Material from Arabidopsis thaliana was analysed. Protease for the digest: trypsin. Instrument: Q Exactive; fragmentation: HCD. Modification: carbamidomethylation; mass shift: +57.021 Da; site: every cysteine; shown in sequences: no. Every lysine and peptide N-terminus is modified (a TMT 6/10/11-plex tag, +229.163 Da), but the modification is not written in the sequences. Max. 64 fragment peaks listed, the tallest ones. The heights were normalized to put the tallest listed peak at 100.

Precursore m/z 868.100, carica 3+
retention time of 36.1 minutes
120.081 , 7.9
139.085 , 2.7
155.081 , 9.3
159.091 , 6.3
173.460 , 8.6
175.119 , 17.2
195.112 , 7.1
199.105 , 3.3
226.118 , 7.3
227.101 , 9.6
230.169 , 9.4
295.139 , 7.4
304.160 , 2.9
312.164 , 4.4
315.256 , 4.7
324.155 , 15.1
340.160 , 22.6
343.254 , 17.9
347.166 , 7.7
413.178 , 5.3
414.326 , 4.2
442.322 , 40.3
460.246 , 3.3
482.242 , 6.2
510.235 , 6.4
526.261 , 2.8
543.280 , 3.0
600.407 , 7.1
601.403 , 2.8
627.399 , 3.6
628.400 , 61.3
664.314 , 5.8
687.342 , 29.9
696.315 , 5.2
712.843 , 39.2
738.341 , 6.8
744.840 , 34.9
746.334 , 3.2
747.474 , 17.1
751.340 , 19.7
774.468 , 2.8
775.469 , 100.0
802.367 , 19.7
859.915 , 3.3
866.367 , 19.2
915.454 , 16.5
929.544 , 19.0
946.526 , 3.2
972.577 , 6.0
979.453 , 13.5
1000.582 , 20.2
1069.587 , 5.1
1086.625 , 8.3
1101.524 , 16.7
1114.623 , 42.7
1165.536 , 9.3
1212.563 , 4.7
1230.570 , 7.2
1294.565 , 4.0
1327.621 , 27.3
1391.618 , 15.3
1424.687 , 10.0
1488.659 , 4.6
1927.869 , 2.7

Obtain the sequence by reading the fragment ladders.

With a charge of 3+, the precursor at m/z 868.100 amounts to 2601.278 Da as a neutral molecule.

In the y series, reading runs from the C-terminus and begins at water plus a proton (19.018):
y1 175.119: +156.101 = R
y3 347.166: +172.047 = a gap (could be D + G, in either order)
y4 460.246: +113.080 = L/I
y(n) 751.340: +291.094 = residues not identified by this step
y(n) 866.367: +115.027 = D
y(n) 979.453: +113.086 = L/I
y(n) 1165.536: +186.083 = W
y(n) 1294.565: +129.029 = E
y(n) 1391.618: +97.053 = P
The last y ion falls 1210.67 short of MH+, which corresponds to residues not identified by this step

With a proton (1.007) as the starting point, the b ladder from the N-terminus reads:
b1 343.254: +342.247 = L/I with the terminal +229.16
b2 442.322: +99.068 = V
b3 628.400: +186.078 = W
b4 775.469: +147.069 = F
b6 929.544: +154.075 = a gap (could be G + P, in either order)
b7 1000.582: +71.038 = A
b8 1114.623: +114.041 = N

From b 1114.623, y 1391.618 and the neutral mass: 97.05 = P

Result: LVWF[gap 154.075]ANPPEWLD[gap 291.094]L[gap 172.047]R, incomplete where a mass is shown. Mass does not tell L from I, so L stands for either.

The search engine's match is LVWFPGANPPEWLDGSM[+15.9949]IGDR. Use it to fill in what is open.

The gap of 154.075 is PG, calculated 154.074.
The gap of 291.094 is GSM[+15.9949], calculated 291.089.
The gap of 172.047 is GD, calculated 172.048.
Its calculated mass is 2601.289 Da, and the precursor gives 2601.278.

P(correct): 99%
Interpreted peaks: b4+ 775.47 | b3+ 628.40 | b8+ 1114.62 | b2+ 442.32 | y13-CH4SO++ 712.84 | y13++ 744.84 | y7-CH4SO+ 687.34 | y12-CH4SO+ 1327.62 | int(PGAN) 340.16 | b7+ 1000.58 | y7+ 751.34 | y8-CH4SO+ 802.37 | y8+ 866.37 | b6+ 929.54 | b1+ 343.25 | y1+ 175.12 | a4+ 747.47 | y10-CH4SO+ 1101.52 | y9-CH4SO+ 915.45 | y12+ 1391.62 | int(PPE) 324.16 | y9+ 979.45 | y13-CH4SO+ 1424.69 | int(PE) 227.10 | cleaved tag 230.17 | y10+ 1165.54 | int(PG) 155.08 | a8+ 1086.63 | immonium F 120.08 | y3+ 347.17 | y5-H2O++ 295.14 | int(PGA) 226.12 | y11-CH4SO+ 1230.57 | a3+ 600.41 | int(PP) 195.11 | int(PPEWLD) 738.34 | int(PPEW) 510.24 | immonium W 159.09 | y12-CH4SO++ 664.31 | int(PEW) 413.18 | y12++ 696.32 | a1+ 315.26 | a2+ 414.33 | y11+ 1294.57 | int(PE-CO) 199.11 | y4+ 460.25